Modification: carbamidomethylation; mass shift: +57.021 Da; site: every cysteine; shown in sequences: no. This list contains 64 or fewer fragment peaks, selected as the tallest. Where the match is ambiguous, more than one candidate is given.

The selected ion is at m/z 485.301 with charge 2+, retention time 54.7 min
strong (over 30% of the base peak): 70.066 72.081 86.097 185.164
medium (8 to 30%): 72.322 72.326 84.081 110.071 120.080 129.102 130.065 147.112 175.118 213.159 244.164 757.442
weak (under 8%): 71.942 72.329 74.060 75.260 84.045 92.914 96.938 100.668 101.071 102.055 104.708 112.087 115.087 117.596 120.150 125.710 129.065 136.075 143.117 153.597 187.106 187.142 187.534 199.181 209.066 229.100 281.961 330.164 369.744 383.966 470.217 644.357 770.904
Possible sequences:
1) VLLTDLAPK [0.98]
Modified residues: none | Elemental formula: C45H80N10O13 | Monoisotopic mass: 968.5906 Da | Share of listed intensity explained: 60% | Backbone bonds with an ion: 4 of 8 | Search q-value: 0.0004 | Protein: DUF4340 domain-containing protein (NITMOv2_1172, A0A0K2G9H5) | Residues: 154-162 | Species: Nitrospira moscoviensis | Neutral mass: 968.587 Da
Annotation: 147.112 (y1); 244.164 (y2); 644.357 (y6); 757.442 (y7); 213.159 (b2); 129.102 (y1-H2O); 185.164 (a2); 330.164 (int(LTD)); 70.066 (immonium P); 72.081 (immonium V); 74.060 (immonium T); 84.081 (immonium K-NH3); 86.097 (immonium L/I)

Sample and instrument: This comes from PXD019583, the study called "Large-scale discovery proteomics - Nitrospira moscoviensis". Taxon: Nitrospira moscoviensis. The sample: run type: fraction series; strain: M-1; genome: NZ_CP011801.1; material: cells; medium: NOB mineral salts medium with nitrite; setting: membrane bioreactor, steady state; extract: soluble protein fraction, high pH reversed-phase fractionated; fraction: high pH fraction 4. Protein digestion was performed with trypsin. The mass spectrometer used for acquisition was Q Exactive.